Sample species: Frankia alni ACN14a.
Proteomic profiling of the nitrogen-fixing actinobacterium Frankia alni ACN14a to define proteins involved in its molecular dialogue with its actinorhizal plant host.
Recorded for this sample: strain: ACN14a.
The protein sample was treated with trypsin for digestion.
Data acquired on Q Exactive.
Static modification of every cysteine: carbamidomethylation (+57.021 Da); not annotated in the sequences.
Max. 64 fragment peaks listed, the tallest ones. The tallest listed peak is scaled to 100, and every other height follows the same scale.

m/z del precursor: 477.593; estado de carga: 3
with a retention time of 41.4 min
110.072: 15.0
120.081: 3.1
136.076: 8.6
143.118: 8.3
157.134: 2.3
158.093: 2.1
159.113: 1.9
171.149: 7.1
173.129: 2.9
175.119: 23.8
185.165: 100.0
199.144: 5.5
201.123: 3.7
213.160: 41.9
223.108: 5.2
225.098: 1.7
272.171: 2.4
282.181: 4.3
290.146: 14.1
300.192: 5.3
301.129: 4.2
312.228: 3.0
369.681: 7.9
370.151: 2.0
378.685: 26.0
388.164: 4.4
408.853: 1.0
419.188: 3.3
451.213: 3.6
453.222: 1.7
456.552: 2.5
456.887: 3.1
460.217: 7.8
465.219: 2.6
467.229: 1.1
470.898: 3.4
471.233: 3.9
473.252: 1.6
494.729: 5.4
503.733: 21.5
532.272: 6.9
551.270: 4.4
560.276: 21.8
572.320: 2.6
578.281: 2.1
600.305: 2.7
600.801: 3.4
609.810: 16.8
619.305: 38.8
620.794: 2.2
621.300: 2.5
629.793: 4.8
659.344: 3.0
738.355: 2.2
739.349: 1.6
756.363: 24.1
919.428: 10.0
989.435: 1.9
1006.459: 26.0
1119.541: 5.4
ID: LVVLSYHSLEDR
How sure: secure, 99%
Modified residues: none | Molecular formula: C64H103N17O20 | Intensity explained: 89% | Bonds covered: 11 of 11 | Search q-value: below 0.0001 | Protein: Ribosomal RNA small subunit methyltransferase H (rsmH, Q0RNP9) | Species: Frankia alni | Neutral mass: 1429.757 Da
Peak identities:
| m/z | ion |
|---|---|
| 110.072 | imm. H |
| 136.076 | imm. Y |
| 158.093 | y1-17 |
| 171.149 | int(VV-28) |
| 173.129 | int(LS-28) |
| 175.119 | y1 |
| 185.165 | a2 |
| 199.144 | int(VV) |
| 201.123 | int(LS) |
| 213.160 | b2 |
| 225.098 | int(HS) |
| 282.181 | int(VLS-18) |
| 290.146 | y2 |
| 300.192 | int(VLS) |
| 301.129 | int(YH) |
| 312.228 | b3 |
| 369.681 | y6-18^2+ |
| 370.151 | int(SYH-18) |
| 378.685 | y6^2+ |
| 388.164 | int(SYH) |
| 419.188 | y3 |
| 451.213 | y7-18^2+ |
| 460.217 | y7^2+ |
| 494.729 | y8-18^2+ |
| 503.733 | y8^2+ |
| 532.272 | y4 |
| 551.270 | y9-18^2+ |
| 560.276 | y9^2+ |
| 600.801 | y10-18^2+ |
| 609.810 | y10^2+ |
| 619.305 | y5 |
| 659.344 | y11^2+ |
| 738.355 | y6-18 |
| 756.363 | y6 |
| 919.428 | y7 |
| 989.435 | y8-17 |
| 1006.459 | y8 |
| 1119.541 | y9 |